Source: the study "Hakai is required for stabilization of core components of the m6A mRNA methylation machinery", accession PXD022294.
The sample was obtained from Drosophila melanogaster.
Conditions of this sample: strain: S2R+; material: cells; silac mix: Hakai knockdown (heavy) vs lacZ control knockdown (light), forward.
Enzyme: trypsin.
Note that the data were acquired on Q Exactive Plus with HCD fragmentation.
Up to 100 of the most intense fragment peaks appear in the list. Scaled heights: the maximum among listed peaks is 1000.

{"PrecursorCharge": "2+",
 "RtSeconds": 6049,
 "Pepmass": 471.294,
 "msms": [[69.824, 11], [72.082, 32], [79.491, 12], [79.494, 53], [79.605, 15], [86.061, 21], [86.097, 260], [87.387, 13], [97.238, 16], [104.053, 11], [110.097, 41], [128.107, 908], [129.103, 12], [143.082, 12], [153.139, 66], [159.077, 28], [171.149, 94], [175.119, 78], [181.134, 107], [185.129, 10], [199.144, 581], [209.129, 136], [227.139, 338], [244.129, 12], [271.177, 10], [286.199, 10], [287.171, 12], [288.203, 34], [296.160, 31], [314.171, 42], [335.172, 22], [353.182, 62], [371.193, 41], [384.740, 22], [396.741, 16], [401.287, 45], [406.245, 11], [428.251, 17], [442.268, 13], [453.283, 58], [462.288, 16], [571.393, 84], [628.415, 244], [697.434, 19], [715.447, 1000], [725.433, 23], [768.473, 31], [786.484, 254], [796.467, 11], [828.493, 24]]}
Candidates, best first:
  [+42.0106]-LASGVALLR, 85%
Calculated mass: 940.5706 Da | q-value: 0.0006 | Protein match: Heat shock protein 60A (Hsp60A, O02649) | Protein positions: 393-401 | Precursor neutral mass: 940.573 Da
Labelled peaks:
mz,ion
175.119,y1
288.203,y2
401.287,y3
571.393,y5
286.199,y5++
628.415,y6
715.447,y7
786.484,y8
227.139,b2
314.171,b3
371.193,b4
271.177,y2-NH3
697.434,y7-H2O
768.473,y8-H2O
384.740,y8-H2O++
209.129,b2-H2O
296.160,b3-H2O
353.182,b4-H2O
128.107,a1
199.144,a2
462.288,p-H2O++
159.077,internal AS
185.129,internal AL
244.129,internal SGV
72.082,imm V
86.097,imm L/I